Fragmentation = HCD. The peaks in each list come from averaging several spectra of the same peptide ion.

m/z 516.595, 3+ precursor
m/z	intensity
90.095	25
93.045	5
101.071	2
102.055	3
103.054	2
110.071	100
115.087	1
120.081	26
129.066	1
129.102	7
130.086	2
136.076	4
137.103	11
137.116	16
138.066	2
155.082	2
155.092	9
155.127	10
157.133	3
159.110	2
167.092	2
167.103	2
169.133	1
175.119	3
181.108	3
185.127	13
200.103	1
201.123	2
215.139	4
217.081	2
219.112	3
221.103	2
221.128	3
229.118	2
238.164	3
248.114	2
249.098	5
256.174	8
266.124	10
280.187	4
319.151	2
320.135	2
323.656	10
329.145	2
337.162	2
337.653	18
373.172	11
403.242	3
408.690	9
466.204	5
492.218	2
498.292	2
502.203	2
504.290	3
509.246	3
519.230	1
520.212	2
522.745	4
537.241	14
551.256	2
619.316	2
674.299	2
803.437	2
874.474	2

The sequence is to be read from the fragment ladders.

For precursor m/z 516.595 and charge 3+: neutral mass 1546.763 Da.

The y ions, taken from the C-terminus, build up from water plus a proton (19.018):
y1 155.127: +136.109 = K(+8.01)
y2 256.174: +101.047 = T
y3 403.242: +147.068 = F
y4 504.290: +101.048 = T
y5 619.316: +115.026 = D
y7 803.437: +184.121 = a gap (could be A + L/I, in either order)
y8 874.474: +71.037 = A
Subtracting the last y ion from MH+: 673.30 = an unread stretch

Reading the b ions from the N-terminus, with a proton (1.007) as the start:
b2 266.124: +265.117 = a gap (could be H + Q, in either order)
b3 337.162: +71.038 = A
b4 466.204: +129.042 = E
b5 537.241: +71.037 = A
b6 674.299: +137.058 = H

What the steps support is <265.117>AEAHA<184.121>DTFTK(+8.01); they leave the rest open.

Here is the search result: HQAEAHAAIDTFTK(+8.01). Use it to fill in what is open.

The gap of 265.117 is HQ, calculated 265.117.
The gap of 184.121 is AI, calculated 184.121.
The peptide's calculated mass is 1546.762 Da.

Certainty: 99%
Assignments: 155.13 y_1, 256.17 y_2, 403.24 y_3, 504.29 y_4, 619.32 y_5, 803.44 y_7, 874.47 y_8, 266.12 b_2, 337.16 b_3, 466.20 b_4, 537.24 b_5, 674.30 b_6, 337.65 b_6++, 373.17 b_7++, 408.69 b_8++, 522.75 b_10++, 137.12 y_1-H2O, 238.16 y_2-H2O, 248.11 b_2-H2O, 249.10 b_2-NH3, 319.15 b_3-H2O, 320.14 b_3-NH3, 519.23 b_5-H2O, 520.21 b_5-NH3, 509.25 a_5, 157.13 int. AI-CO, 185.13 int. AI, 200.10 int. QA, 201.12 int. ID-CO, 217.08 int. DT, 229.12 int. ID, 329.15 int. QAE, 101.07 imm Q, 102.06 imm E, 110.07 imm H